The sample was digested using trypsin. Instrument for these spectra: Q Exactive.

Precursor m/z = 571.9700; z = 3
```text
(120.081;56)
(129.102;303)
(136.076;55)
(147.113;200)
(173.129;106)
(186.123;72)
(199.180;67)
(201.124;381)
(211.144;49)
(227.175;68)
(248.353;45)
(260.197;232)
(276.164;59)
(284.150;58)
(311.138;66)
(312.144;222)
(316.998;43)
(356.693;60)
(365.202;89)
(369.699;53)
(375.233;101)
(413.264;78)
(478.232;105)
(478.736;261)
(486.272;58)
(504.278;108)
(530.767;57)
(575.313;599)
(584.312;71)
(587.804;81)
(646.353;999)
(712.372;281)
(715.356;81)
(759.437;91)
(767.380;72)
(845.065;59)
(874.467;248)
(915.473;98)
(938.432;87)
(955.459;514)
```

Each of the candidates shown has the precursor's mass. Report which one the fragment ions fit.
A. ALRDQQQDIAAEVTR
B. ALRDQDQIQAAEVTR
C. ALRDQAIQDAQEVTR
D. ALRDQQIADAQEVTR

Option A, ALRDQQQDIAAEVTR. Matched b and y ions by option: 12 for A, 6 for B, 4 for C and 6 for D.

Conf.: 99%
Labelled peaks: 276.164 [y_2] | 375.233 [y_3] | 504.278 [y_4] | 575.313 [y_5] | 646.353 [y_6] | 759.437 [y_7] | 874.467 [y_8] | 584.312 [b_5] | 712.372 [b_6] | 356.693 [b_6(2+)] | 955.459 [b_8] | 478.232 [b_8(2+)] | 486.272 [y_4-H2O] | 284.150 [b_5-NH3(2+)] | 938.432 [b_8-NH3] | 173.129 [internal VT-CO] | 201.124 [internal VT]